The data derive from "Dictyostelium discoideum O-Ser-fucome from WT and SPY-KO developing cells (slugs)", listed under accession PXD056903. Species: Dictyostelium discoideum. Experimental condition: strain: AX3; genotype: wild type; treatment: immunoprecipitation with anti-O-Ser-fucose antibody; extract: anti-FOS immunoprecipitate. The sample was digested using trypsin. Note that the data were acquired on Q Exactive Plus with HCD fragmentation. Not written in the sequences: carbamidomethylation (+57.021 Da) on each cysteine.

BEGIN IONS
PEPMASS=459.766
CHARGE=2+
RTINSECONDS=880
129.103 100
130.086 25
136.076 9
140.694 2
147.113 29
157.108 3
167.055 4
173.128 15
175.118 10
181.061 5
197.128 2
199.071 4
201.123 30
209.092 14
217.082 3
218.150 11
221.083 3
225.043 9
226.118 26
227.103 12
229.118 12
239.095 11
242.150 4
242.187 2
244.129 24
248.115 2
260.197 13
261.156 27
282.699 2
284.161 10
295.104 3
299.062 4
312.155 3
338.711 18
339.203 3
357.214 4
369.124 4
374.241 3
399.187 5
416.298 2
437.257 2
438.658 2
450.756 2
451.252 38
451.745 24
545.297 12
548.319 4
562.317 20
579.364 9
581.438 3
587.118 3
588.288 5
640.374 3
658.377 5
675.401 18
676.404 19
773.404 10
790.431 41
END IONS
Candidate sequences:
  KDITSINK, 99%
Modified residues: none; Chemical formula: C39H71N11O14; Theoretical neutral mass: 917.5182 Da; Cleavages seen: 6 of 7
Peaks accounted for:
129.10: y_1-H2O
130.09: y_1-NH3
147.11: y_1
173.13: int(SI-CO)
201.12: int(SI)
226.12: b_2-H2O
227.10: b_2-NH3
229.12: int(DI)
244.13: b_2
261.16: y_2
339.20: b_3-H2O
357.21: b_3
374.24: y_3
450.76: precursor-H2O++
451.25: precursor-NH3++
545.30: b_5
562.32: y_5
640.37: b_6-H2O
658.38: b_6
675.40: y_6
773.40: y_7-NH3
790.43: y_7